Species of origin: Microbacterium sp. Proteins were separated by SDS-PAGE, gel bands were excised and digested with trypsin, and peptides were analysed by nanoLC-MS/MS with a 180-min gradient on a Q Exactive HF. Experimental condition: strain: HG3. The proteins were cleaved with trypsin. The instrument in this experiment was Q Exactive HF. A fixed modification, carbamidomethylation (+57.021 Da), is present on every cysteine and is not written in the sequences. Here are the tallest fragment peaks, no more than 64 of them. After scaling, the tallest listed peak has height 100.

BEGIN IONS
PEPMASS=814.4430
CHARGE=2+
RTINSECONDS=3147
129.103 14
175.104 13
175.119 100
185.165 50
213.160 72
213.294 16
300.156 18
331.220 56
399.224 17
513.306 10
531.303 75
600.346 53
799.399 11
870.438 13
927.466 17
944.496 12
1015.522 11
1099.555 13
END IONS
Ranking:
1. VLADLTAGAVADAERR, probability 0.90
Modifications: none | Elemental formula: C68H118N22O24 | Theoretical neutral mass: 1626.8689 Da | Error: +1.5 ppm | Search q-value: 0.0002
Ion assignments: y1 (175.12) | y4 (531.30) | b2 (213.16) | y2 (331.22) | a2 (185.17) | internal LAD (300.16) | b4 (399.22) | y9-NH3 (927.47) | y8-NH3 (870.44) | y11-NH3 (1099.56) | y9 (944.50) | y7-NH3 (799.40) | y10 (1015.52)